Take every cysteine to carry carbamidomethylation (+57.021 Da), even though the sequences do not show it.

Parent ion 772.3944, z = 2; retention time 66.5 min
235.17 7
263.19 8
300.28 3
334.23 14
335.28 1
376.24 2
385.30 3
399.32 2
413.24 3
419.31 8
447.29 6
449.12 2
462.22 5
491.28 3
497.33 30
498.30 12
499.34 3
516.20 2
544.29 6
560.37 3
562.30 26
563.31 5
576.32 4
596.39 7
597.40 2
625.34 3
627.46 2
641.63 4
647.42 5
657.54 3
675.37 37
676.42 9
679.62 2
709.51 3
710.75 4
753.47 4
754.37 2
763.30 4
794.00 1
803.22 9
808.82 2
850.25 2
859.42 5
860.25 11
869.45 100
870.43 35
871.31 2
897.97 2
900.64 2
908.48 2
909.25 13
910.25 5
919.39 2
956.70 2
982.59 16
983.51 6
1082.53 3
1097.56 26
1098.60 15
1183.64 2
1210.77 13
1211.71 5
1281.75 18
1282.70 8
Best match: YVAIDIPFYTGER (99%)
Mods: none | Chemical formula: C73H106N16O21 | Error: +1.6 ppm | Intensity explained: 70% | Bonds covered: 8 of 12 | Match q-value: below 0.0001
Peak identities: 869.45 (y7), 675.37 (b6), 870.43 (y7 M+1), 562.30 (b5), 1097.56 (y9), 1281.75 (y11), 982.59 (y8), 1098.60 (y9 M+1), 334.23 (b3), 1210.77 (y10), 676.42 (b6 M+1), 419.31 (a4), 1282.70 (y11 M+1), 263.19 (b2), 235.17 (a2), 447.29 (b4), 544.29 (b5-H2O), 983.51 (y8 M+1), 647.42 (a6), 563.31 (b5 M+1), 1211.71 (y10 M+1), 462.22 (y4), 625.34 (y5), 657.54 (b6-H2O), 1082.53 (b9), 1183.64 (b10)

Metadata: Organism: Cutibacterium granulosum DSM 20700. Enzyme used for proteolysis: trypsin. Recorded with CID fragmentation (instrument: Orbitrap Fusion Lumos). Fragment tolerance: 0.5 m/z.